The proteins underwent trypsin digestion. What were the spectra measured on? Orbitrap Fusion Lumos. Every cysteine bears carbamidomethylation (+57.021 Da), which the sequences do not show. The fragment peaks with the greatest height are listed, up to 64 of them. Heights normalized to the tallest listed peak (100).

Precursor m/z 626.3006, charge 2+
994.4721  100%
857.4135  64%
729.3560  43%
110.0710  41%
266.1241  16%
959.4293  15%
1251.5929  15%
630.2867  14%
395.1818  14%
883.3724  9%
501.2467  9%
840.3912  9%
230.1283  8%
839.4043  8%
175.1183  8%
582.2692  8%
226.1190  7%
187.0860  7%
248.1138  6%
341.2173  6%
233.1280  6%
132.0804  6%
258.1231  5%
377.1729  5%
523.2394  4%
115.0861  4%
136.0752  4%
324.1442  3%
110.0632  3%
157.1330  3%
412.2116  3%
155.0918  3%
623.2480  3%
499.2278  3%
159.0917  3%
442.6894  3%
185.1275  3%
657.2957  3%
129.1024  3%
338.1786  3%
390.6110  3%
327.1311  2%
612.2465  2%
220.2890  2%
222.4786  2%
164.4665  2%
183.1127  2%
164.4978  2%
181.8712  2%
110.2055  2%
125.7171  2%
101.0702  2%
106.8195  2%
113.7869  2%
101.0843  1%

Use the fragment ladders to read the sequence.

Given a precursor m/z of 626.3006 and a charge of 2+, the neutral mass equals 1250.587 Da.

We read the y series from the C-terminus, starting from water plus a proton (19.018):
y1 175.1183: +156.1005 = R
y2 338.1786: +163.0603 = Y
y3 501.2467: +163.0681 = Y
y4 630.2867: +129.0400 = E
y5 729.3560: +99.0693 = V
y6 857.4135: +128.0575 = Q
y7 994.4721: +137.0586 = H
From the end of the y ladder to the whole peptide (MH+): 257.12 = a gap (could be A + W, or E + K, in either order)

Here is the b series, read from the N-terminus and starting from a proton (1.007):
b2 258.1231: +257.1158 = a gap (could be A + W, or E + Q, in either order)
b3 395.1818: +137.0587 = H
b4 523.2394: +128.0576 = Q

So far the sequence reads [gap 257.1158]HQVEYYR, with masses in place of the unread parts.

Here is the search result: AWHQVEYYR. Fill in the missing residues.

The gap of 257.1158 is AW, calculated 257.116.
The whole peptide comes to 1250.583 Da, against 1250.587 measured.

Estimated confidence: confident
Ion assignments: 101.0702 = immonium Q, 110.0710 = immonium H, 136.0752 = immonium Y, 159.0917 = immonium W, 175.1183 = y_1, 230.1283 = a_2, 258.1231 = b_2, 266.1241 = internal HQ, 324.1442 = internal WH, 327.1311 = internal YY, 338.1786 = y_2, 377.1729 = b_3-H2O, 395.1818 = b_3, 501.2467 = y_3, 523.2394 = b_4, 582.2692 = y_8-NH3²⁺, 630.2867 = y_4, 729.3560 = y_5, 839.4043 = y_6-H2O, 840.3912 = y_6-NH3, 857.4135 = y_6, 994.4721 = y_7, 1251.5929 = prec